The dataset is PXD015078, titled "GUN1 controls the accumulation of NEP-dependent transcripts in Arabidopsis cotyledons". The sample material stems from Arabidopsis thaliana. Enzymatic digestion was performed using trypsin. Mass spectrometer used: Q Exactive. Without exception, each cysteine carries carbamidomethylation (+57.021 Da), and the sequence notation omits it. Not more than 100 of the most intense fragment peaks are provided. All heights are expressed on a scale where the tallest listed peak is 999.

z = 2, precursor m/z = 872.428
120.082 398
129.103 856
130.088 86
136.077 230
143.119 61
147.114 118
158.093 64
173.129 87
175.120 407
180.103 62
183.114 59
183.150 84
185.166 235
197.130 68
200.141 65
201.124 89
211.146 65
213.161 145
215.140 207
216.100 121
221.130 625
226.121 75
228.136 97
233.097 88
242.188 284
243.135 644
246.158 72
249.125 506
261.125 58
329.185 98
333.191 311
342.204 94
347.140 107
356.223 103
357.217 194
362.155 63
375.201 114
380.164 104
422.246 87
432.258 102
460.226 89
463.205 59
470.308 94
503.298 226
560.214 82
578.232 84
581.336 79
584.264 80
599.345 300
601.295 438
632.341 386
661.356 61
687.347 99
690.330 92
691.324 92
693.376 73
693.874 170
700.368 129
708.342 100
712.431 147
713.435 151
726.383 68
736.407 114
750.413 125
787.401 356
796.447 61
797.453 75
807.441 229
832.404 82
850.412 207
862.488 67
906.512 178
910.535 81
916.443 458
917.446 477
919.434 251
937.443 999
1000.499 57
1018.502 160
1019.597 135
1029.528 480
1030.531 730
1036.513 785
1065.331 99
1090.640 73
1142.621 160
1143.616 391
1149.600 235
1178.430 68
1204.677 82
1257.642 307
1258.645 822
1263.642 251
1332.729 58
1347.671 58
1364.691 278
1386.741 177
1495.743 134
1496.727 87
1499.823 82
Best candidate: TFMTNLVSW(diox)EAVSAR - 90%
Modified residues: dioxidation on W9; Formula: C76H118N20O25S; Theoretical neutral mass: 1742.8298 Da; Bond coverage: 13 of 14; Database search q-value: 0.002; Taxon: Arabidopsis thaliana; Order not fixed by the main ion series: T1-F2
Matched peaks:
120.082	immonium F
158.093	y1-17
175.120	y1
221.130	a2
246.158	y2
249.125	b2
329.185	int(TNL)
333.191	y3
347.140	int(MTN)
362.155	b3-18
380.164	b3
432.258	y4
460.226	int(MTNL)
463.205	b4-18
503.298	y5
578.232	b5-17
632.341	y6
690.330	b6-18
691.324	b6-17
708.342	b6
832.404	y7-18
850.412	y7
919.434	y8-18
937.443	y8
1018.502	y9-18
1036.513	y9
1149.600	y10
1263.642	y11
1347.671	y12-17
1364.691	y12
1495.743	y13